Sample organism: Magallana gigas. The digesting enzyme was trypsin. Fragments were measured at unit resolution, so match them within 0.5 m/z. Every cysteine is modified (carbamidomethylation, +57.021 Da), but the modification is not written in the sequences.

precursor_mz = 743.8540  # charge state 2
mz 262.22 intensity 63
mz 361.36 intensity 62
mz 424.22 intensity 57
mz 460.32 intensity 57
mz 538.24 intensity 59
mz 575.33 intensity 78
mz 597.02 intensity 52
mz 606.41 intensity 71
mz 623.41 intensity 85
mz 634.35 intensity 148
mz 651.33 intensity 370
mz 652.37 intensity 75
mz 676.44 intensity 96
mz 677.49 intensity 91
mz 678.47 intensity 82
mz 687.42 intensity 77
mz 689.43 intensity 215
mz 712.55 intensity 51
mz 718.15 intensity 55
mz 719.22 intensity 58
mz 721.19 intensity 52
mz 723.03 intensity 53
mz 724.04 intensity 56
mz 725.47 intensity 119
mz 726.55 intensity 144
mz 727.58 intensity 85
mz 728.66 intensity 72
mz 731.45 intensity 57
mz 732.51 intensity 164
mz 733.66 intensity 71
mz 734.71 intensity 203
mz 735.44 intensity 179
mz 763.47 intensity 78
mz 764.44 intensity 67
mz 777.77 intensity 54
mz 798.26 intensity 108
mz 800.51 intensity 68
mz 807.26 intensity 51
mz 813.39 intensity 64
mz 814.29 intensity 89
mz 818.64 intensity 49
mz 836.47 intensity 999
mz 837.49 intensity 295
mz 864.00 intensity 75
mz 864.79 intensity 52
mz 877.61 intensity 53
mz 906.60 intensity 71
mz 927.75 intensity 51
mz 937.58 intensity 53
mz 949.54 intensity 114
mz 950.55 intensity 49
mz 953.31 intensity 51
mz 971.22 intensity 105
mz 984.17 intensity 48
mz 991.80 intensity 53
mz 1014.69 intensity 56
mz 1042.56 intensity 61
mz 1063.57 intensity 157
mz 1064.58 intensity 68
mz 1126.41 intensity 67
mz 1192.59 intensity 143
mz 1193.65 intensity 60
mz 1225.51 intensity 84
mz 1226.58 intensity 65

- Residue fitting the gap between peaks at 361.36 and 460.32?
  Measured gap 98.96 versus residue mass 99.07: a match to valine (V).

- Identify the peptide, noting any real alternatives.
  MYENIFNDVVSR
ID confidence: 99%
Next best: none in contention

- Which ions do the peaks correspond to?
  * 262.22 = y2
* 361.36 = y3
* 424.22 = b3
* 460.32 = y4
* 538.24 = b4
* 575.33 = y5
* 623.41 = a5
* 634.35 = b5-NH3
* 651.33 = b5
* 652.37 = b5 isotope
* 689.43 = y6
* 734.71 = parent-H2O^2+
* 798.26 = b6
* 836.47 = y7
* 837.49 = y7 isotope
* 949.54 = y8
* 950.55 = y8 isotope
* 1063.57 = y9
* 1064.58 = y9 isotope
* 1126.41 = b9
* 1192.59 = y10
* 1193.65 = y10 isotope
* 1225.51 = b10
* 1226.58 = b10 isotope